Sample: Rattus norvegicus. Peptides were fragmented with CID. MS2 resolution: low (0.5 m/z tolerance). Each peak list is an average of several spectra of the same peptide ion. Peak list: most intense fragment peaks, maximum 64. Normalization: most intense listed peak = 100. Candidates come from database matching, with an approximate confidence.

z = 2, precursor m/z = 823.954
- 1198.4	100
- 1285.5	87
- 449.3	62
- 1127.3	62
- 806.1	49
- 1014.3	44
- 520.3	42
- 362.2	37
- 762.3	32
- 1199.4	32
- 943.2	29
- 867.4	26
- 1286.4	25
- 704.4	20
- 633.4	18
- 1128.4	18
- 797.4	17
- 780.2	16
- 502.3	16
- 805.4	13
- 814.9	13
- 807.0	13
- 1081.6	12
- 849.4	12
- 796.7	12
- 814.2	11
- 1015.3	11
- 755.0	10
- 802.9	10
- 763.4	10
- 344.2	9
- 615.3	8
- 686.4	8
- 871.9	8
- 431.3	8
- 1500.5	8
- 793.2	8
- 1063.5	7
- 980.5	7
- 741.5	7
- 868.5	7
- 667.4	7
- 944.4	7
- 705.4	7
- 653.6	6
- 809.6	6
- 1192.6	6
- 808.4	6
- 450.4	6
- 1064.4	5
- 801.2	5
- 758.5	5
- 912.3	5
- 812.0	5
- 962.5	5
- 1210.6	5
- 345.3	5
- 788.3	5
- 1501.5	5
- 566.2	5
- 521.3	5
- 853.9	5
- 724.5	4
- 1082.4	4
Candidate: Q[-17.0265]LVLETLYALASNTK
Certainty: firm
Alternative assignments: none close
Mods: cyclisation to pyroglutamate on Q1; Molecular formula: C75H123N17O24; Calculated monoisotopic mass: 1645.8927 Da; Explained intensity: 73%; Backbone bonds with an ion: 9 of 14
What each peak is: {"362.2": "y3+", "431.3": "y4-H2O+", "449.3": "y4+", "450.4": "y4+ isotope", "502.3": "y5-H2O+", "520.3": "y5+", "521.3": "y5+ isotope", "566.2": "b5+", "615.3": "y6-H2O+", "633.4": "y6+", "667.4": "b6+", "686.4": "y7-H2O+", "704.4": "y7+", "705.4": "y7+ isotope", "762.3": "b7-H2O+", "780.2": "b7+", "814.9": "prec-H2O++", "849.4": "y8-H2O+", "867.4": "y8+", "868.5": "y8+ isotope", "962.5": "y9-H2O+", "980.5": "y9+", "1014.3": "b9+", "1015.3": "b9+ isotope", "1063.5": "y10-H2O+", "1064.4": "y10-H2O+ isotope", "1081.6": "y10+", "1082.4": "y10+ isotope", "1127.3": "b10+", "1128.4": "b10+ isotope", "1192.6": "y11-H2O+", "1198.4": "b11+", "1199.4": "b11+ isotope", "1210.6": "y11+", "1285.5": "b12+", "1286.4": "b12+ isotope"}